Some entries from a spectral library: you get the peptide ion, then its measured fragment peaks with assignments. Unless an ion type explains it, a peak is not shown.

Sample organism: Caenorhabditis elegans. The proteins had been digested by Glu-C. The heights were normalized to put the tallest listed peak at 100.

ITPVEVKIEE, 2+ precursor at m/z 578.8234
518.278 2 = y4
569.817 3 = prec-H2O²⁺
617.345 1 = y5
746.394 10 = y6
880.559 2 = b8
942.520 100 = y8
1043.542 8 = y9
ID confidence: 0.99

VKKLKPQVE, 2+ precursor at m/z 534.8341
412.751 7 = y7-NH3²⁺
472.233 19 = y4
597.444 10 = b5
713.417 38 = y6
822.550 15 = b7
841.517 100 = y7
ID confidence: 0.90

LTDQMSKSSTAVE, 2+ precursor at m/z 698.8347
589.259 11 = b5
659.278 3 = b6-NH3
676.297 8 = b6
721.374 6 = y7
804.394 5 = b7
808.406 20 = y8
891.424 3 = b8
939.451 16 = y9
978.457 5 = b9
1061.490 14 = b10-H2O
1067.505 4 = y10
1079.502 21 = b10
1132.531 42 = b11-H2O
1150.536 78 = b11
1182.525 12 = y11
1231.604 19 = b12-H2O
1249.598 63 = b12
1283.563 7 = y12
1396.658 100 = prec
ID confidence: 0.99